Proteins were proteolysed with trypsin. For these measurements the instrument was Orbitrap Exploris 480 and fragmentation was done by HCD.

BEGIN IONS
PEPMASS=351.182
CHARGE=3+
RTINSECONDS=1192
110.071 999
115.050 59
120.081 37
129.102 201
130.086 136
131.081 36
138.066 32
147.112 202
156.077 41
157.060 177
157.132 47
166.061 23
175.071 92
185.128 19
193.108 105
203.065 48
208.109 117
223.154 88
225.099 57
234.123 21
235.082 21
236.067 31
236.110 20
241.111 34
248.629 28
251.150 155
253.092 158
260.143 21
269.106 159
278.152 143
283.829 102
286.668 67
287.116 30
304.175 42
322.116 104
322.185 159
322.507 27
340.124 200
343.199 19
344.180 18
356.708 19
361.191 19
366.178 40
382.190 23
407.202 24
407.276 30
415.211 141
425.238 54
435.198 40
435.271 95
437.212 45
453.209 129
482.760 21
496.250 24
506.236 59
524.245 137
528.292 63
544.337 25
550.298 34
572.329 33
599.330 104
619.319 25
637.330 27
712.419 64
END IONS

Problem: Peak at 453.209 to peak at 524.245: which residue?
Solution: With a residue mass of 71.037, alanine (A) matches the gap of 71.036.

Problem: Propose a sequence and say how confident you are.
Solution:
* SDHLALHMK | very high

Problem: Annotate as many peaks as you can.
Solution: 147.11 = y1+, 278.15 = y2+, 415.21 = y3+, 208.11 = y3++, 528.29 = y4+, 599.33 = y5+, 712.42 = y6+, 356.71 = y6++, 425.24 = y7++, 283.83 = y7+++, 482.76 = y8++, 203.07 = b2+, 340.12 = b3+, 453.21 = b4+, 524.25 = b5+, 637.33 = b6+, 129.10 = y1-H2O+, 130.09 = y1-NH3+, 260.14 = y2-H2O+, 322.12 = b3-H2O+, 435.20 = b4-H2O+, 506.24 = b5-H2O+, 619.32 = b6-H2O+, 175.07 = a2+, 496.25 = a5+, 157.13 = internal-LA-CO, 185.13 = internal-LA, 223.15 = internal-HL-CO, 225.10 = internal-DH-CO, 241.11 = internal-HM-CO, 251.15 = internal-HL, 253.09 = internal-DH, 269.11 = internal-HM, 322.19 = internal-HLA, 366.18 = internal-DHL, 382.19 = internal-LHM, 435.27 = internal-HLAL, 437.21 = internal-DHLA, 110.07 = imm(H)